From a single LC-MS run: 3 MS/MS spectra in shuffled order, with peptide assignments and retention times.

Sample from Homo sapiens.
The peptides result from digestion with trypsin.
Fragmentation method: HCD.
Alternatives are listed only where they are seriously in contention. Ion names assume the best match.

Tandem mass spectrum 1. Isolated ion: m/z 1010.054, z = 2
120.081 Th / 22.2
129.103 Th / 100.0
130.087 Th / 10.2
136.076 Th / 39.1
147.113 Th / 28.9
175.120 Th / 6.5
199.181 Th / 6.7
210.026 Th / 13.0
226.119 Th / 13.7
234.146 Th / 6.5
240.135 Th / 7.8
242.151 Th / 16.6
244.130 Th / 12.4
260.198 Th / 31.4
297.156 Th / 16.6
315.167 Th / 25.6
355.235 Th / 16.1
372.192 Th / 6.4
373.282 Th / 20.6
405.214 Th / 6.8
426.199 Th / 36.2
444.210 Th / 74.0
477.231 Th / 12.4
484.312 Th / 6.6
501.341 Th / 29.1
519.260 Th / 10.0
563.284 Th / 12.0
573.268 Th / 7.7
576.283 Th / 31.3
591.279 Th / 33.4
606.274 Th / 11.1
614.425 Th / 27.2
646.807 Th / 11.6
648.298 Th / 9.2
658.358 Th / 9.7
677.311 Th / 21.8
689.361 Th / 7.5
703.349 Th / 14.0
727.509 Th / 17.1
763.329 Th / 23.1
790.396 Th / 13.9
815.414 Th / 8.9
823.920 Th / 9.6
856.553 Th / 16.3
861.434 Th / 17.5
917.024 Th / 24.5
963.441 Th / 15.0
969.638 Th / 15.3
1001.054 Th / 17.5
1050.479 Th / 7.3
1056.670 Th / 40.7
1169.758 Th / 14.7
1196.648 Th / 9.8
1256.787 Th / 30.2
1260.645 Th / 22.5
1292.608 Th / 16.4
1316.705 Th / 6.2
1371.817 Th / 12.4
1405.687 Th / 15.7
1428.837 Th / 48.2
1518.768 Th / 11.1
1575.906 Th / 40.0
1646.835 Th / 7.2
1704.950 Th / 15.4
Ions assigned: 129.10 -> y1-H2O, 444.21 -> b4, 1428.84 -> y13, 1056.67 -> y9, 1575.91 -> y14, 426.20 -> b4-H2O, 591.28 -> b5, 260.20 -> y2, 1256.79 -> y11, 501.34 -> y4, 147.11 -> y1, 614.43 -> y5, 315.17 -> b3, 917.02 -> y16 2+, 763.33 -> b7, 120.08 -> imm F, 373.28 -> y3, 1001.05 -> parent-H2O 2+, 727.51 -> y6, 242.15 -> int(LQ), 297.16 -> b3-H2O, 1292.61 -> b12, 856.55 -> y7, 355.24 -> int(ILQ), 1405.69 -> b13, 1704.95 -> y15, 969.64 -> y8, 963.44 -> b9, 1169.76 -> y10, 703.35 -> b13 2+, 244.13 -> int(N[Deamidated]K), 1371.82 -> y12, 563.28 -> a5, 646.81 -> b12 2+, 1518.77 -> b14, 130.09 -> y1-NH3, 823.92 -> b15 2+, 648.30 -> b6, 815.41 -> b15-NH3 2+, 573.27 -> b5-H2O, 1050.48 -> b10, 1646.84 -> b15, 405.21 -> int(KEF), 484.31 -> y4-NH3
Peptide call: AN[Deamidated]KEFGDSLSLEILQIIK
Estimated confidence: almost certain
tR = 103.6 min

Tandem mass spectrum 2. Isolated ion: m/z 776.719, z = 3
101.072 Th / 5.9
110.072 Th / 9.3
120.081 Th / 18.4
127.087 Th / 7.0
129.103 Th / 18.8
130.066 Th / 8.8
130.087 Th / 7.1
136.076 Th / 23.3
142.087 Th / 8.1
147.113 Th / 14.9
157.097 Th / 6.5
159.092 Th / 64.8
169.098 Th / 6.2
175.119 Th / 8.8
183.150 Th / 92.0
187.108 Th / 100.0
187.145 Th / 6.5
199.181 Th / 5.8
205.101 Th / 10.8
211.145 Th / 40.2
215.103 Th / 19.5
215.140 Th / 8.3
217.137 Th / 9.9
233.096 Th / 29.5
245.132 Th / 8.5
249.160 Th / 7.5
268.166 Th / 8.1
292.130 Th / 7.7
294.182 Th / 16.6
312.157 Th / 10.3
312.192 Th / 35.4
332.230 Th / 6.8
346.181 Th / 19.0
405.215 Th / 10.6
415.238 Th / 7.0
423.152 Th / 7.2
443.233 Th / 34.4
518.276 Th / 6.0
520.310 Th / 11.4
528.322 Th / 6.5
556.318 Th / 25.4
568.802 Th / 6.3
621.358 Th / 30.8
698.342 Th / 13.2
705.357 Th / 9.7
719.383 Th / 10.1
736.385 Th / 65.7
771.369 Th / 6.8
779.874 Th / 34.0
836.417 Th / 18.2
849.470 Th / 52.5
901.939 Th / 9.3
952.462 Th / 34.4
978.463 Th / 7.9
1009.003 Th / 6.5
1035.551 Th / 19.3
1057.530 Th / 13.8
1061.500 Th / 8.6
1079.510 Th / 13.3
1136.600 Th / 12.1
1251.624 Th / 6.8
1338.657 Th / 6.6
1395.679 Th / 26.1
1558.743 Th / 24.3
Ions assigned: 187.11 -> a2, 183.15 -> int(PI-CO), 736.39 -> y7, 159.09 -> imm W, 849.47 -> y8, 211.15 -> int(PI), 312.19 -> int(PIT), 443.23 -> int(PITM), 952.46 -> y17 2+, 779.87 -> y14 2+, 621.36 -> y6, 233.10 -> int(TM), 1395.68 -> y13, 556.32 -> int(PITMI), 1558.74 -> y14, 136.08 -> imm Y, 215.10 -> b2, 1035.55 -> y9, 346.18 -> int(ITM), 129.10 -> y1-H2O, 836.42 -> y15 2+, 294.18 -> int(PIT-H2O), 147.11 -> y1, 1057.53 -> y19 2+, 698.34 -> y13 2+, 1136.60 -> y10, 520.31 -> y5, 205.10 -> int(TM-CO), 312.16 -> b3, 719.38 -> int(PITMIY), 217.14 -> int(MI-CO), 705.36 -> y19 3+, 901.94 -> y16 2+, 245.13 -> int(MI), 215.14 -> int(IT), 423.15 -> int(YGSD), 130.09 -> y1-NH3, 332.23 -> y3, 1251.62 -> y11, 1338.66 -> y12, 1009.00 -> y18 2+, 187.15 -> int(IT-CO), 568.80 -> y10 2+, 518.28 -> y9 2+
Peptide call: DVPITMIYGSDTWIDTSTGKK
Estimated confidence: almost certain
tR = 81.7 min

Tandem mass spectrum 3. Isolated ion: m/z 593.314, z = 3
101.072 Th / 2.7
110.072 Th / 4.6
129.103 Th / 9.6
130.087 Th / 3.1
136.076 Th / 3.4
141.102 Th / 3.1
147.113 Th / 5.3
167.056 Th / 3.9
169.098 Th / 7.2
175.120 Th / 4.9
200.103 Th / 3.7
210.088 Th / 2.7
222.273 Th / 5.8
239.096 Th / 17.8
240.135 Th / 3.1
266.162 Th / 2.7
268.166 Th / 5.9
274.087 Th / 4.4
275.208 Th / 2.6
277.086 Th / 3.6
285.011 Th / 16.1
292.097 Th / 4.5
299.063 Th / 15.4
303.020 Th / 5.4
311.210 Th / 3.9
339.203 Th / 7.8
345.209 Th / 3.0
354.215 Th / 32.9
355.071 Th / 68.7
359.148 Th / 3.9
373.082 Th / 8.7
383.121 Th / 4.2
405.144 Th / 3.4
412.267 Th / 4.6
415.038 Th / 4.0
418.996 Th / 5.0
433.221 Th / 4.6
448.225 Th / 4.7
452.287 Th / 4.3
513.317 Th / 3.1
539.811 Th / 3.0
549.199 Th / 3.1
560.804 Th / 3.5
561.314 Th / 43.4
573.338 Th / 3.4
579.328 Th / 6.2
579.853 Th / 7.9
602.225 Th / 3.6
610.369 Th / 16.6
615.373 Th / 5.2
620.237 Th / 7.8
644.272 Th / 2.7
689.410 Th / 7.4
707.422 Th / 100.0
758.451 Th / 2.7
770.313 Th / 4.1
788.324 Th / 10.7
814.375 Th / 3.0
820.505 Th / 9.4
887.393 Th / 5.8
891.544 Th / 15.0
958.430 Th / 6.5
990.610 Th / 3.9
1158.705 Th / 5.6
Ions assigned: 707.42 -> y6, 561.31 -> int(PPTHK), 354.22 -> y6 2+, 610.37 -> y5, 891.54 -> y8, 788.32 -> b8, 129.10 -> y1-H2O, 820.51 -> y7, 579.85 -> y11 2+, 620.24 -> b6, 339.20 -> int(APAV), 689.41 -> y6-H2O, 169.10 -> int(AP), 958.43 -> b10, 268.17 -> int(PAV), 887.39 -> b9, 1158.71 -> y11, 147.11 -> y1, 615.37 -> y12 2+, 110.07 -> imm H, 412.27 -> y3, 433.22 -> int(PPTH), 292.10 -> b3, 274.09 -> b3-H2O, 452.29 -> int(PAVAL), 770.31 -> b8-H2O, 990.61 -> y9, 200.10 -> int(QA), 602.23 -> b6-H2O, 277.09 -> int(M[Oxidation]E), 405.14 -> int(M[Oxidation]EQ), 513.32 -> y4, 130.09 -> y1-NH3, 240.14 -> int(APA), 549.20 -> b5, 141.10 -> int(AP-CO), 345.21 -> y6-H2O 2+, 266.16 -> int(HK), 101.07 -> imm Q, 275.21 -> y2
Peptide call: GSM[Oxidation]EQAPAVALPPTHKK
Estimated confidence: almost certain
tR = 30.6 min